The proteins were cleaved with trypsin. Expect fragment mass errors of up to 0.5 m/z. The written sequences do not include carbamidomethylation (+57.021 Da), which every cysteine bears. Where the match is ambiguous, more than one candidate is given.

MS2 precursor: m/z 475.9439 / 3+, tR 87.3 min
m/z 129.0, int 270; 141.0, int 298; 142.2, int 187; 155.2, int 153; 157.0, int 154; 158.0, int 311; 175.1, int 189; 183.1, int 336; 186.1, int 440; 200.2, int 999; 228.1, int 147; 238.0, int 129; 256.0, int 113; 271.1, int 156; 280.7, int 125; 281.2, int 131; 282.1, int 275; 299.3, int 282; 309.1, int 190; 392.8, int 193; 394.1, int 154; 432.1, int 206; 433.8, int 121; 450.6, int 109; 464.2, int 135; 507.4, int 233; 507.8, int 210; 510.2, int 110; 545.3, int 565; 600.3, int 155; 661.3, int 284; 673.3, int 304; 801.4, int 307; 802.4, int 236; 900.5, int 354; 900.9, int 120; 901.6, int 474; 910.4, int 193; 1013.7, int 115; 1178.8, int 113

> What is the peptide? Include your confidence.
NLNAIVQKLQER
How sure: 98%

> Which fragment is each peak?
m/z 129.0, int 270 ?; 141.0, int 298 ?; 142.2, int 187 ?; 155.2, int 153 ?; 157.0, int 154 y1-H2O; 158.0, int 311 y1-NH3; 175.1, int 189 y1; 183.1, int 336 ?; 186.1, int 440 ?; 200.2, int 999 a2; 228.1, int 147 b2; 238.0, int 129 ?; 256.0, int 113 ?; 271.1, int 156 ?; 280.7, int 125 ?; 281.2, int 131 ?; 282.1, int 275 ?; 299.3, int 282 ?; 309.1, int 190 ?; 392.8, int 193 ?; 394.1, int 154 ?; 432.1, int 206 y3; 433.8, int 121 ?; 450.6, int 109 y7++; 464.2, int 135 ?; 507.4, int 233 y8++; 507.8, int 210 ?; 510.2, int 110 ?; 545.3, int 565 y4; 600.3, int 155 y10++; 661.3, int 284 ?; 673.3, int 304 y5; 801.4, int 307 y6; 802.4, int 236 ?; 900.5, int 354 y7; 900.9, int 120 ?; 901.6, int 474 ?; 910.4, int 193 ?; 1013.7, int 115 y8; 1178.8, int 113 ?

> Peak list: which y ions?
y1, y3, y4, y5, y6, y7, y8 and y10.

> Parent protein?
Coronin-1A (Coro1a, O89053), residues 439 to 450.

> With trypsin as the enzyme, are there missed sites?
The count is 1, after K8.

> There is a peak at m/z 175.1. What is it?
What appears at m/z 175.1 is y1, namely the last residue (R), charge 1+.